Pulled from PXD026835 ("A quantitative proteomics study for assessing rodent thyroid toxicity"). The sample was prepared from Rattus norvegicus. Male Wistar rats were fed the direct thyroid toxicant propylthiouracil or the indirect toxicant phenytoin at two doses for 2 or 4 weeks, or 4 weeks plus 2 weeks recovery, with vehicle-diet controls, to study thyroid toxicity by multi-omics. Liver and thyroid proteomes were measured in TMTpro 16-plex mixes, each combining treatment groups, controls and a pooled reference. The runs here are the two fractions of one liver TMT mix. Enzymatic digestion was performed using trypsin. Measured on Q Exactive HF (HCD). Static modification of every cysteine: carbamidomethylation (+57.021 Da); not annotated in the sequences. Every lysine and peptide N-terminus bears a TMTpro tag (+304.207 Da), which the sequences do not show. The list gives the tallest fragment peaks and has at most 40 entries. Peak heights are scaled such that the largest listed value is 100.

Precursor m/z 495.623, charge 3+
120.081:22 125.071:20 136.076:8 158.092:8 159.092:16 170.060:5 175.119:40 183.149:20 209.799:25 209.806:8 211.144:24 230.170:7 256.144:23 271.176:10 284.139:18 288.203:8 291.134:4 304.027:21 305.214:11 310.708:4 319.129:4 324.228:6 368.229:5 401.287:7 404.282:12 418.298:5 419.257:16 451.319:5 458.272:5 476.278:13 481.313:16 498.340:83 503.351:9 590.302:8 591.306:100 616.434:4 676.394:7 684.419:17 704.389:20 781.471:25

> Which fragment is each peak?
175.119 is y1+, 288.203 is y2+, 401.287 is y3+, 498.340 is y4+, 684.419 is y5+, 781.471 is y6+, 419.257 is b1+, 476.278 is b2+, 591.306 is b3+, 704.389 is b4+, 158.092 is y1-NH3+, 271.176 is y2-NH3+, 481.313 is y4-NH3+, 458.272 is b2-H2O+, 676.394 is a4+, 183.149 is LP-CO internal, 211.144 is LP internal, 256.144 is PW-CO internal, 284.139 is PW internal, 324.228 is PLL internal, 159.092 is immonium W, 305.214 is intact tag

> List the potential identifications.
NGDLPWPLLR - 99%